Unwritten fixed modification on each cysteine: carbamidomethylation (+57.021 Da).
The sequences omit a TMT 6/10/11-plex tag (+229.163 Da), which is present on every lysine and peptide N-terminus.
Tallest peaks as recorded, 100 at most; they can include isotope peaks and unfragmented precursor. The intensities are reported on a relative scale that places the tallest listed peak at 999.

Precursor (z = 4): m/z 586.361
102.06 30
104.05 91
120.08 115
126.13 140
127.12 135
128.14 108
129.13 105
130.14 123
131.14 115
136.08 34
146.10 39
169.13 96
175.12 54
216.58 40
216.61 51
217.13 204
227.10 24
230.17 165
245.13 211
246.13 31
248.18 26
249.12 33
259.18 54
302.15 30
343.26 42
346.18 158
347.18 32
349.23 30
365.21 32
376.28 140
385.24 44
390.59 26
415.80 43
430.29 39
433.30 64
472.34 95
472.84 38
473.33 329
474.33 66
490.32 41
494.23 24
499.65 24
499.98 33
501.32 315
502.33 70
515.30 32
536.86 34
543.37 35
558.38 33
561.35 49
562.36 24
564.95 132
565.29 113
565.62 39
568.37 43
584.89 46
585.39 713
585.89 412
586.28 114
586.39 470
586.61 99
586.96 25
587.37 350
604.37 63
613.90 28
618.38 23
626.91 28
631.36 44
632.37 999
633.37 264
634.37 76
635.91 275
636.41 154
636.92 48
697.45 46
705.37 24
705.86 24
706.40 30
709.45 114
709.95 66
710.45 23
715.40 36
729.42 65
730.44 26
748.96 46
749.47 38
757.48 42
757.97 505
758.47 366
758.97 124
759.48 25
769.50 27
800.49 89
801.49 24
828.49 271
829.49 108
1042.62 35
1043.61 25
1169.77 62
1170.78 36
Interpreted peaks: 376.28 y1 +K; 473.33 y2 +P; 415.80 y3++ +K; 472.34 y4++ +L; 536.86 y5++ +E; 1169.77 y6 +P; 390.59 y6+++; 635.91 y7++ +T; 709.45 y8++ +F; 757.97 y9++ +P; 343.26 b1 +L; 430.29 b2 +S; 501.32 b3 +A; 632.37 b4 +M; 729.42 b5 +P; 828.49 b6 +V; 626.91 y7-H2O++; 748.96 y9-H2O++; 604.37 a4; 800.49 a6; 217.13 int PF-CO; 227.10 int PE; 245.13 int PF; 249.12 int FT; 346.18 int PFT; 102.06 E immonium; 104.05 M immonium; 120.08 F immonium; 230.17 tag ion; 126.13 reporter; 127.12 reporter; 128.14 reporter; 129.13 reporter; 130.14 reporter; 131.14 reporter; 246.13 int PF M+1; 347.18 int PFT M+1; 472.84 y4++ M+1; 474.33 y2 M+1; 502.33 b3 M+1; 633.37 b4 M+1; 634.37 b4 M+2; 636.41 y7++ M+1; 636.92 y7++ M+2; 709.95 y8++ M+1; 710.45 y8++ M+2; 749.47 y9-H2O++ M+1; 758.47 y9++ M+1; 758.97 y9++ M+2; 759.48 y9++ M+3; 801.49 a6 M+1; 829.49 b6 M+1; 1170.78 y6 M+1
Peptide: LSAMPVPFTPELKPK 0.99
Modified residues: only the fixed ones
Monoisotopic mass: 2341.4052 Da
Cleavages seen: 14 of 14
Neutral mass: 2341.415 Da
Order not fixed by the main ion series: none

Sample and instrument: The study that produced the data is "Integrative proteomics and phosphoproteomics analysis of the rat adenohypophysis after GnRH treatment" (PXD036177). Species: Rattus norvegicus. Experimental condition: material: adenohypophysis; multiplexed conditions: negative control and GnRH (gonadorelin) treated. Proteins were digested with trypsin. Data were collected with HCD fragmentation on Q Exactive HF.